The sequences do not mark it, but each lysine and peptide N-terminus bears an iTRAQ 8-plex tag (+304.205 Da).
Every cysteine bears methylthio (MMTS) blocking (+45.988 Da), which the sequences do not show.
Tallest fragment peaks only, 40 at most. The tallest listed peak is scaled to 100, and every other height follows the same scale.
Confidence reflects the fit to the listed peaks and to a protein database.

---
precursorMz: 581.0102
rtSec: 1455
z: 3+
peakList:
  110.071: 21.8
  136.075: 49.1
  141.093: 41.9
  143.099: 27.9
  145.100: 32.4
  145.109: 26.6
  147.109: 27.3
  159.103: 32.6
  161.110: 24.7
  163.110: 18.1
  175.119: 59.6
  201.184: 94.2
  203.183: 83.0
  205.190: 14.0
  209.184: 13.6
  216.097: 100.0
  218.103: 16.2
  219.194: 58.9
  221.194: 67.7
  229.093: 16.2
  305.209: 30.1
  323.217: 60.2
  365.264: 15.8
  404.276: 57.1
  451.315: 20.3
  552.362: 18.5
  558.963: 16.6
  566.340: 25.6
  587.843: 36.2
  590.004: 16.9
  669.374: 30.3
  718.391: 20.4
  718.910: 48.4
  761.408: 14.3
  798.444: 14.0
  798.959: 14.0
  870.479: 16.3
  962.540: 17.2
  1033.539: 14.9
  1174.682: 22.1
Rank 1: VYPEKVNAGR (toss-up, 50%)
Measured neutral mass: 1740.009 Da
Ion assignments:
175.119 y1
1174.682 y8
587.843 y8++
669.374 y9++
404.276 b1
136.075 imm. Y
305.209 intact tag

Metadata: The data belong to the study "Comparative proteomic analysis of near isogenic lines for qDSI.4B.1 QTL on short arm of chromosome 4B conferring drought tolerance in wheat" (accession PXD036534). Taxonomy: Triticum aestivum. Recorded for this sample: strain: near-isogenic line pair qDSI.4B.1-8; material: flag leaf; time: 7 days after anthesis; fraction: 8. Digestion: trypsin. Source instrument: Q Exactive HF.